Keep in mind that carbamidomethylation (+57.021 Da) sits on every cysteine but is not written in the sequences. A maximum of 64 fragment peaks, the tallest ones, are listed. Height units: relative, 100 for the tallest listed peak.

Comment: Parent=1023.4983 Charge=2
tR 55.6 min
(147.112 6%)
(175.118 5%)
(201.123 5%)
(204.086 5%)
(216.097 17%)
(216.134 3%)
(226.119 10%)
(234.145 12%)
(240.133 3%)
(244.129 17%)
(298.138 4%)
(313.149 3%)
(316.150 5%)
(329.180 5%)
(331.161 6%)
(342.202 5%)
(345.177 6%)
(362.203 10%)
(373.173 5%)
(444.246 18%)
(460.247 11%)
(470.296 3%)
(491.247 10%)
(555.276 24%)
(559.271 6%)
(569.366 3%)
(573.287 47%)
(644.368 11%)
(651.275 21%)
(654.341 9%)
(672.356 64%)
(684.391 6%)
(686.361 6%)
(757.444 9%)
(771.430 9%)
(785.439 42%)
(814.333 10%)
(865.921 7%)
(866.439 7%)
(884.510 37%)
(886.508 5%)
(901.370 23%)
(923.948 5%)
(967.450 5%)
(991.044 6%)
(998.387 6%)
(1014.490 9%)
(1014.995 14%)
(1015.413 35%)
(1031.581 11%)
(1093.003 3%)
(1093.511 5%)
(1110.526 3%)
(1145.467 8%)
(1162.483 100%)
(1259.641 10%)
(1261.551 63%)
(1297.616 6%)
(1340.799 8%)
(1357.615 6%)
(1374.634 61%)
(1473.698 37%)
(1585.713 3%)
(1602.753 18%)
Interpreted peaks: 147.112 is y1 +K | 234.145 is y2 +S | 362.203 is y3 +Q | 491.247 is y4 +E | 651.275 is y5 +C | 814.333 is y6 +Y | 901.370 is y7 +S | 1015.413 is y8 +N | 1162.483 is y9 +F | 1261.551 is y10 +V | 1374.634 is y11 +L | 1473.698 is y12 +V | 1602.753 is y13 +E | 865.921 is y14++ +K | 201.123 is b2 +LS | 316.150 is b3 +D | 444.246 is b4 +K | 573.287 is b5 +E | 672.356 is b6 +V | 785.439 is b7 +L | 884.510 is b8 +V | 1031.581 is b9 +F | 216.134 is y2-H2O | 345.177 is y3-NH3 | 998.387 is y8-NH3 | 1357.615 is y11-NH3 | 1585.713 is y13-NH3 | 298.138 is b3-H2O | 555.276 is b5-H2O | 654.341 is b6-H2O | 757.444 is a7 | 1014.490 is precursor-H2O++ | 216.097 is int QS | 244.129 is int DK | 313.149 is int SDK-H2O | 331.161 is int SDK | 342.202 is int EVL | 373.173 is int DKE | 470.296 is int KEVL | 1014.995 is precursor-H2O++ M+1
Leading candidate: LSDKEVLVFNSYCEQSK (99%)
Modifications: only the fixed ones
Monoisotopic mass: 2044.9776 Da
Error: +2.2 ppm
From protein: Apolipophorins (100120378, A0A7M7G5E8)
Location: 2053-2069
Measured neutral mass: 2044.982 Da
Order not fixed by the main ion series: L1-S2

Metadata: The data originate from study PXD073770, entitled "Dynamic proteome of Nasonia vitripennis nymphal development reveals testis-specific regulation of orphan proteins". This one is from Nasonia vitripennis. Enzyme used for proteolysis: trypsin. Data were collected on Q Exactive HF.